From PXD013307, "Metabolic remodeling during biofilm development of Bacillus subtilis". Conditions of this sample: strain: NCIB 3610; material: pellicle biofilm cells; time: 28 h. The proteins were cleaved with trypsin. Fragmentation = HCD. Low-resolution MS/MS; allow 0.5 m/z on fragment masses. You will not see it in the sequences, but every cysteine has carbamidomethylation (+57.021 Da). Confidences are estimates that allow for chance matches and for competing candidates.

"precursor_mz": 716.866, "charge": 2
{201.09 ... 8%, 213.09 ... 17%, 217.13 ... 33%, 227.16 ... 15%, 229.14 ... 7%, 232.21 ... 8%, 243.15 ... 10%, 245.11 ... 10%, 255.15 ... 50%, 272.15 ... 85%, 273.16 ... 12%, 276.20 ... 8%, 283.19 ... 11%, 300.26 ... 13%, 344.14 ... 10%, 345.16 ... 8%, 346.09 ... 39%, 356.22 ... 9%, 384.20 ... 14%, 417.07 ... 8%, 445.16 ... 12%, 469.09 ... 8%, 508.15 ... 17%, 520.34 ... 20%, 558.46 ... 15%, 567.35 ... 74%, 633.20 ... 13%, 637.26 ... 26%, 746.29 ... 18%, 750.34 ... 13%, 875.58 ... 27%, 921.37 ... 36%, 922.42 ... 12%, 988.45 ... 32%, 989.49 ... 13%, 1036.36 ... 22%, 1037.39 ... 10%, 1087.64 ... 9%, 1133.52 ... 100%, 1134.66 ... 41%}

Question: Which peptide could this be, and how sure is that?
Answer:
- WLPDGNIEYLGR - 0.99

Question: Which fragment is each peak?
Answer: 232.21 y2; 345.16 y3; 508.15 y4; 637.26 y5; 750.34 y6; 921.37 y8; 1036.36 y9; 1133.52 y10; 567.35 y10^2; 300.26 b2; 272.15 a2; 922.42 y8+i; 1037.39 y9+i; 1134.66 y10+i

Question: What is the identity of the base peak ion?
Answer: The ion at m/z 1133.52 is y10, corresponding to the last 10 residues (PDGNIEYLGR), charge 1+.

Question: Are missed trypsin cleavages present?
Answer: No site was missed.

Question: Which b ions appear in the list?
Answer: b2.

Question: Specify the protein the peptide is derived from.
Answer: Mycosubtilin synthase subunit B (mycB, Q9R9J0), residues 2154 to 2165 (other genes whose proteins hold it: 6).